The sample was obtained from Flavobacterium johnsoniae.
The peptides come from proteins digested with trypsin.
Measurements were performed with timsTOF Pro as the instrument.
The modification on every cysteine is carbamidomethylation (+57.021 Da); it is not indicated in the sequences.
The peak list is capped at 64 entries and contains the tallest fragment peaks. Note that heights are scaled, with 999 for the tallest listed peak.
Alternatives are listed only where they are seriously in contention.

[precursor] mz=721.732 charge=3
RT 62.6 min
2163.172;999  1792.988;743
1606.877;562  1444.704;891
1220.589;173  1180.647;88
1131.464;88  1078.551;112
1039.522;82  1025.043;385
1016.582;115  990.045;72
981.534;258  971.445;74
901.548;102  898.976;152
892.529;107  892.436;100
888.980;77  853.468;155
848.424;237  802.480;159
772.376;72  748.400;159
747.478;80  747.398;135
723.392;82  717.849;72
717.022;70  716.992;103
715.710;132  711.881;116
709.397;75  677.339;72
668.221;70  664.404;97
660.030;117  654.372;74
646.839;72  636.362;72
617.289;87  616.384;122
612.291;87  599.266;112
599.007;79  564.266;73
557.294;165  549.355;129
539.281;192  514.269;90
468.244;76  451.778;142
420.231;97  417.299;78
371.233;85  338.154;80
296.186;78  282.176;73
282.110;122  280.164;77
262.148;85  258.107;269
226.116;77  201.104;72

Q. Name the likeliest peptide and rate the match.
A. GEAISVIADKYDVSVAEIKR (prob. 0.90)

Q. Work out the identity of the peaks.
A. 258.11 (b3), 539.28 (b6-18), 557.29 (b6), 616.38 (y5), 654.37 (y11^2), 711.88 (y12^2), 715.71 (precursor-18^3), 723.39 (b8-18), 747.40 (y13^2), 802.48 (y7), 853.47 (y15^2), 901.55 (y8), 1016.58 (y9), 1606.88 (y14), 1792.99 (y16), 2163.17 (precursor)

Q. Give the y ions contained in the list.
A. y5, y7, y8, y9, y11, y12, y13, y14, y15 and y16.

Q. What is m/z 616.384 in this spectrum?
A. At m/z 616.384: y5, corresponding to the last 5 residues (AEIKR), charge 1+.

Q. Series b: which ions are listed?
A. b3 and b6.

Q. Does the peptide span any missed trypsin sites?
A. 2: after K10 and K19.